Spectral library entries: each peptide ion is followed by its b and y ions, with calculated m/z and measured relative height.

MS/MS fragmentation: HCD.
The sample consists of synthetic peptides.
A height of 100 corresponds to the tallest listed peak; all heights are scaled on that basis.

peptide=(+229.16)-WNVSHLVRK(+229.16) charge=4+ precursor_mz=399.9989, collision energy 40
266.6920 -> 3 (y2^2)
294.5343 -> 6 (y5^3)
316.2263 -> 10 (y3^2)
372.7683 -> 30 (y4^2)
376.2757 -> 33 (y1)
416.2495 -> 55 (b1)
441.2978 -> 27 (y5^2)
484.8138 -> 32 (y6^2)
530.2924 -> 100 (b2)
534.3480 -> 3 (y7^2)
591.3694 -> 1 (y8^2)
611.3563 -> 14 (b8^2)
629.3608 -> 9 (b3)
631.4453 -> 2 (y3)
716.3929 -> 5 (b4)
744.5293 -> 2 (y4)

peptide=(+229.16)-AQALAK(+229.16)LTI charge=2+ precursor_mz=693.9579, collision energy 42
132.1019 -> 1 (y1)
233.1496 -> 5 (y2)
301.2073 -> 100 (b1)
429.2659 -> 93 (b2)
500.3030 -> 95 (b3)
521.3447 -> 74 (b6^2)
577.8867 -> 25 (b7^2)
613.3871 -> 77 (b4)
628.4105 -> 12 (b8^2)
684.4242 -> 56 (b5)
703.4915 -> 22 (y4)
774.5287 -> 23 (y5)
958.6498 -> 12 (y7)
1086.7084 -> 8 (y8)

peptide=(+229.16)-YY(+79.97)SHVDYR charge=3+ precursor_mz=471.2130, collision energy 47
175.1190 -> 34 (y1)
338.1823 -> 100 (y2)
345.1719 -> 2 (y5^2)
393.2336 -> 38 (b1)
430.6807 -> 1 (b4^2)
453.2092 -> 9 (y3)
552.2776 -> 6 (y4)
636.2632 -> 14 (b2)
689.3365 -> 1 (y5)
723.2952 -> 5 (b3)
776.3686 -> 2 (y6)

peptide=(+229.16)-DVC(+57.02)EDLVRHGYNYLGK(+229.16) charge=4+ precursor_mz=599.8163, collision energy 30
273.6943 -> 3 (y3^2)
345.1971 -> 2 (b1)
355.2259 -> 1 (y4^2)
376.2757 -> 7 (y1)
433.2972 -> 100 (y2)
444.2656 -> 2 (b2)
470.9048 -> 3 (b10^3)
525.2592 -> 4 (b11^3)
546.3813 -> 31 (y3)
563.2735 -> 68 (b12^3)
604.2962 -> 1 (b3)
608.8133 -> 3 (b8^2)
617.6279 -> 34 (b13^3)
655.3226 -> 5 (b14^3)
668.8698 -> 2 (y9^2)
677.3428 -> 5 (b9^2)
705.8535 -> 6 (b10^2)
709.4446 -> 6 (y4)
718.4040 -> 4 (y10^2)
733.3388 -> 1 (b4)
774.9460 -> 1 (y11^2)
787.3851 -> 9 (b11^2)
832.4595 -> 1 (y12^2)
844.4066 -> 34 (b12^2)
848.3657 -> 6 (b5)
925.9383 -> 20 (b13^2)
961.4498 -> 1 (b6)

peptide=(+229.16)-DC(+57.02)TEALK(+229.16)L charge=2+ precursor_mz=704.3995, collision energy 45
345.1971 -> 100 (b1)
489.3598 -> 40 (y2)
505.2278 -> 33 (b2)
602.4438 -> 13 (y3)
606.2755 -> 25 (b3)
638.8522 -> 4 (b7^2)
673.4810 -> 13 (y4)
735.3181 -> 80 (b4)
802.5236 -> 4 (y5)
806.3552 -> 56 (b5)
903.5712 -> 2 (y6)
919.4393 -> 17 (b6)
1063.6019 -> 3 (y7)